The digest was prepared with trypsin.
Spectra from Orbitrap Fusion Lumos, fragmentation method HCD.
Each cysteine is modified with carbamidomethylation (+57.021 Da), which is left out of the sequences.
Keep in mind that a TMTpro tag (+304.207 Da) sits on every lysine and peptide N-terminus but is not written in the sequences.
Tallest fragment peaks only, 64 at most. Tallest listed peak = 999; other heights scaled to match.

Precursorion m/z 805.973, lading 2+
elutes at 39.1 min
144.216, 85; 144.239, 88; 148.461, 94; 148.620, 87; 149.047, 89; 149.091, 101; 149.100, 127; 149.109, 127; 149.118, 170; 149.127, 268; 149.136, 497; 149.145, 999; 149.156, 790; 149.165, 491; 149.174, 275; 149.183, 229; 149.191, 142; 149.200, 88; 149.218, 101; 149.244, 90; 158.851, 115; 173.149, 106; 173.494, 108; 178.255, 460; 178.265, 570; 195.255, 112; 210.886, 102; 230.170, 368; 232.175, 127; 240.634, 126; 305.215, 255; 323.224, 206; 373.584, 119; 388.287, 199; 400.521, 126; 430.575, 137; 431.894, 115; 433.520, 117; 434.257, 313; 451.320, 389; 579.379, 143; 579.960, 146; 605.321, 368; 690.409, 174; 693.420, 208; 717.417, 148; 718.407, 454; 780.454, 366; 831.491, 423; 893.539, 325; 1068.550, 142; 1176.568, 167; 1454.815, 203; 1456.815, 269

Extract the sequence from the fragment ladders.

The neutral mass is 1609.931 Da for the 2+ precursor at m/z 805.973.

Stepping through the y ions from the C-terminus, beginning from water plus a proton (19.018):
y1 451.320: +432.302 = K(+304.21)
y2 579.379: +128.059 = Q
y3 693.420: +114.041 = N
y4 780.454: +87.034 = S
y5 893.539: +113.085 = L/I
Intact peptide (MH+) less the final y ion: 717.40 = a gap, not read here

The b series goes from the N-terminus, and its starting value is a proton (1.007):
b1 434.257: +433.250 = E with the terminal +304.21
b3 605.321: +171.064 = maybe G + N; order not shown
b4 718.407: +113.086 = L/I
b5 831.491: +113.084 = L/I

These steps get as far as E[171.064 Da]LLSNQK, leaving the gaps open. Any L could be I.

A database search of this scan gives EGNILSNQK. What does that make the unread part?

GN accounts for the 171.064 gap (calc. 171.064).
Total: 1609.928 Da calculated, 1609.931 Da from the precursor.

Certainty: 0.99
Fragment assignments: tag ion (305.215), b1 (434.257), y1 (451.320), y2 (579.379), b3 (605.321), a4 (690.409), y3 (693.420), b4 (718.407), y4 (780.454), b5 (831.491), y5 (893.539)